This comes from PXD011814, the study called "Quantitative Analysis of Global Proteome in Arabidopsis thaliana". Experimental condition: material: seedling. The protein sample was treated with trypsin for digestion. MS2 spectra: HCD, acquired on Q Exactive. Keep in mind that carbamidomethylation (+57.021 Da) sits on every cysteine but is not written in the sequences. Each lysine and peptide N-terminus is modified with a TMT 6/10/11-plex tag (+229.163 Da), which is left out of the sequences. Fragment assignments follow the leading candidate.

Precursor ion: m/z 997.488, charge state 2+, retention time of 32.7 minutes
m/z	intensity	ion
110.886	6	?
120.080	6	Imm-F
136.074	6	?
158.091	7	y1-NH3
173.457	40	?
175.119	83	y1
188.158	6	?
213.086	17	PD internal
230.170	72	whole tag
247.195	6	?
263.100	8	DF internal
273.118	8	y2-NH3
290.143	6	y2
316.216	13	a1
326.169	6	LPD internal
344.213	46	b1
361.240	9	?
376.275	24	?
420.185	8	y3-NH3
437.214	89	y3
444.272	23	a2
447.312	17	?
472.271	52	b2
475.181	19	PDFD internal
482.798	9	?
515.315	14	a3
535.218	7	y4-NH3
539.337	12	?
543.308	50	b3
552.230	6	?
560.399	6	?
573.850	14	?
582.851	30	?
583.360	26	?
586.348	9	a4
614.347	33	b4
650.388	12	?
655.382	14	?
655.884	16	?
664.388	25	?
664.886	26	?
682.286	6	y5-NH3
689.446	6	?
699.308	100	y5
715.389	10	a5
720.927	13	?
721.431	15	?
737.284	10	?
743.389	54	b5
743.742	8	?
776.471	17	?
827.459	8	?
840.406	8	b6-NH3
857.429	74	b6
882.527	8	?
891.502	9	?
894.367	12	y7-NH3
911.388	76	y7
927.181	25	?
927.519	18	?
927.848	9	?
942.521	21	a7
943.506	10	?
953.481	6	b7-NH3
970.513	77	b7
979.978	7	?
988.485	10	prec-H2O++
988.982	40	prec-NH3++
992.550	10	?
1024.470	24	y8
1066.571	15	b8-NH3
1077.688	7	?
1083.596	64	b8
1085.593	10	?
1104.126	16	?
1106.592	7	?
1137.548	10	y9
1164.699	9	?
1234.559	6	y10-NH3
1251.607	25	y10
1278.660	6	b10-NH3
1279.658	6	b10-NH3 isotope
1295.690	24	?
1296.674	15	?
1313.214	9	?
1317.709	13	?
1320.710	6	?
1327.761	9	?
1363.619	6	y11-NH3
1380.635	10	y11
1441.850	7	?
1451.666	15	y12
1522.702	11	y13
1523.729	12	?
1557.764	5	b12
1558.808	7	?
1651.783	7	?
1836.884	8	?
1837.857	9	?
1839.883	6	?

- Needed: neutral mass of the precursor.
  1992.961 Da = 2 × (m/z − 1.00728).

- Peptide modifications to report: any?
  No, none to report.

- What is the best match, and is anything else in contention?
  NQAAENLLPDFDFDR
Match confidence: 0.90